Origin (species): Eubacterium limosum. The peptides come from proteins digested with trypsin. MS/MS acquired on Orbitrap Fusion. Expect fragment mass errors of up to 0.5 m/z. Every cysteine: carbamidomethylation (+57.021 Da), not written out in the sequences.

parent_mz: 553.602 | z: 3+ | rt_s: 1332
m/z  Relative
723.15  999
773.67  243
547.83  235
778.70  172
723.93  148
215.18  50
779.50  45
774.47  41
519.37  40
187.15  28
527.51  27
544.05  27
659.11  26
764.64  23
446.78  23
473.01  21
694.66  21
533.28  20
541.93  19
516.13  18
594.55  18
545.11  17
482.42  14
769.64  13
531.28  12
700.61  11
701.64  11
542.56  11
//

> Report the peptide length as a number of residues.
14 residues in total.

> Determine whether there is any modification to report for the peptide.
No modifications to list.

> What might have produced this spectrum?
LTGAENEDKYLYDK
Confidence in the match: 99%
Alternatives: none in contention

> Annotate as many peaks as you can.
a2 187.15; b2 215.18; y7++ 473.01; parent-H2O+++ 547.83; y10++ 659.11; y11++ 694.66; y12++ 723.15; y13++ 773.67

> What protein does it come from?
Pyridine nucleotide-disulfide oxidoreductase (B2M23_03330, A0AAC9W216), residues 120 to 133 (other genes whose proteins hold it: 2).

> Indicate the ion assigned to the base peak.
m/z: 723.15 | Ion: y12++ | Description: the last 12 residues (GAENEDKYLYDK), charge 2+

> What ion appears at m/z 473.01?
The peak at m/z 473.01 is the ion y7++, which here means the last 7 residues (DKYLYDK), charge 2+.

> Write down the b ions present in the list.
b2.